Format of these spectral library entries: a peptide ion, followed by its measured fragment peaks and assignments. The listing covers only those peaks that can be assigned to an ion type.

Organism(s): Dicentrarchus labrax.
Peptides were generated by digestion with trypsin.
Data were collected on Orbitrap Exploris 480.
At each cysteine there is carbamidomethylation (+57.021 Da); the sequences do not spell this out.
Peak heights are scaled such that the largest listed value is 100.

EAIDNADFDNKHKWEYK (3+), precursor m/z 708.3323
120.0808	7	imm. F
129.1023	30	y1-H2O
130.0864	12	y1-NH3
147.1129	24	y1
173.0923	69	a2
183.0767	37	b2-H2O
186.0877	8	int NA
201.0872	67	b2
201.1218	9	int ID-CO
229.1189	19	int ID
230.0773	20	int DN
292.1659	7	y2-H2O
296.1611	15	b3-H2O
301.1144	9	int DNA
310.1765	56	y2
343.1616	9	int IDN
411.1866	10	b4-H2O
416.1429	7	int DNAD
421.2097	10	y3-H2O
439.2197	13	y3
566.7983	11	y8^2
608.2780	21	y4-NH3
625.2998	40	y4
697.8475	32	y10^2
746.3553	7	y11-H2O^2
753.3959	21	y5
755.3609	32	y11^2
790.8790	43	y12^2
839.3890	22	y13-NH3^2
847.9010	48	y13^2
890.4522	29	y6
896.9044	48	y14-NH3^2
905.4160	100	y14^2
953.4473	8	y15-NH3^2
961.9565	27	y15^2
1132.5861	17	y8
1247.6178	9	y9
Confidence: confident, 99%

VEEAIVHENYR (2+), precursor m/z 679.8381
136.0756	4	imm. Y
157.1334	3	int AI-CO
173.0931	2	int EA-CO
175.1188	9	y1
185.1281	3	int AI
201.0877	9	int EA
201.1231	42	a2
229.1181	63	b2
237.1360	2	int VH
259.0918	7	int EE
312.1189	4	int EEA-H2O
314.1703	7	int EAI
330.1282	16	int EEA
338.1821	4	y2
358.1619	31	b3
359.6665	15	y5^2
401.2016	4	a4
409.2003	12	y6^2
411.1873	3	b4-H2O
413.2391	3	int EAIV
429.1978	42	b4
443.2123	8	int EEAI
452.2256	14	y3
465.7434	8	y7^2
501.2620	14	y8^2
514.2867	7	a5
524.2709	2	b5-H2O
542.2812	10	b5
556.7768	10	y9-H2O^2
565.7828	16	y9^2
581.2679	25	y4
621.2972	8	y10-H2O^2
630.3041	15	y10^2
670.8364	3	p-H2O^2
671.3284	4	p-NH3^2
701.3032	4	y5-NH3
718.3265	88	y5
778.4133	4	b7
800.3698	5	y6-NH3
817.3948	100	y6
907.4465	2	b8
930.4789	39	y7
1001.5157	30	y8
1112.5444	3	y9-H2O
1130.5588	38	y9
1259.5950	7	y10
Confidence: confident, 99%

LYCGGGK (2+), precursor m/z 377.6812
129.1023	18	y1-H2O
130.0864	5	y1-NH3
133.0430	11	imm. C(cam)
136.0757	91	imm. Y
147.1129	10	y1
186.1234	4	y2-H2O
204.1345	11	y2
218.0593	3	int CG
231.0956	2	y5-NH3^2
239.6080	2	y5^2
249.1599	61	a2
261.1559	15	y3
275.0814	7	int CGG
277.1539	7	b2
296.1037	1	int YC-CO
300.1677	1	y4-H2O
318.1770	36	y4
321.1390	5	y6^2
324.1029	4	int YC
332.1025	7	int CGGG
461.1830	10	y5-NH3
478.2079	100	y5
641.2713	74	y6
Confidence: confident, 99%

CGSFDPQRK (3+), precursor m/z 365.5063
120.0809	29	imm. F
127.0504	6	int GS-H2O
129.1024	22	y1-H2O
130.0861	8	y1-NH3
133.0430	15	a1
145.0607	4	int GS
147.1131	16	y1
190.0643	4	a2
207.1132	14	int SF-CO
218.0595	11	b2
235.1081	8	int SF
256.1530	6	y4-NH3^2
263.1025	7	int FD
264.6665	100	y4^2
287.0811	7	b3-H2O
303.2153	4	y2
305.0922	17	b3
322.1809	6	y5^2
350.1349	4	int SFD
395.7144	4	y6^2
414.2512	5	y3-NH3
431.2726	22	y3
434.1479	3	b4-H2O
467.7415	6	y8^2
511.2992	4	y4-NH3
528.3264	42	y4
549.1791	3	b5-H2O
567.1898	3	b5
643.3542	8	y5
Confidence: confident, 99%